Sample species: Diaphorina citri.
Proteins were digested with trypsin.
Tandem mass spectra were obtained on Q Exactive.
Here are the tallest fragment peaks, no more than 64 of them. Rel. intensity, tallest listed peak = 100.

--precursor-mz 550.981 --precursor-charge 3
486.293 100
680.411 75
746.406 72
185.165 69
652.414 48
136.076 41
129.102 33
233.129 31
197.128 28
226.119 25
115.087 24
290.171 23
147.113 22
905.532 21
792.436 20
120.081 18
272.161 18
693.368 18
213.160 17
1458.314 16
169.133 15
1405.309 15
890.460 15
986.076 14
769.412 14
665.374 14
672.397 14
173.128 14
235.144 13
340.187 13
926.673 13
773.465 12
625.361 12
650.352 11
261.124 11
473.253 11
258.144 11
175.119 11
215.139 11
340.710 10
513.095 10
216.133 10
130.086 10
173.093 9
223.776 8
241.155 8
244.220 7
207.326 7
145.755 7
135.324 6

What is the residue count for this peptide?
Peptide length = 14 residues.

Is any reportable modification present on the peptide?
Yes, report methylation on E13.

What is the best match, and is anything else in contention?
IVDRPVPQPYPVE[+14.0157]K, probability 0.90

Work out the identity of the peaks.
129.10 is y1-H2O, 130.09 is y1-NH3, 136.08 is imm Y, 147.11 is y1, 169.13 is int. PV-CO, 185.17 is a2, 197.13 is int. PV, 213.16 is b2, 226.12 is int. PQ, 233.13 is int. PY-CO, 261.12 is int. PY, 272.16 is y2-H2O, 290.17 is y2, 340.19 is int. PVE[+14.0157], 340.71 is b6^2, 486.29 is y4, 652.41 is a6, 680.41 is b6, 746.41 is y6, 769.41 is y13^2, 905.53 is b8

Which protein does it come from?
Skin secretory protein xP2-like (LOC108252384, A0A1S4EBM6), residues 285 to 298.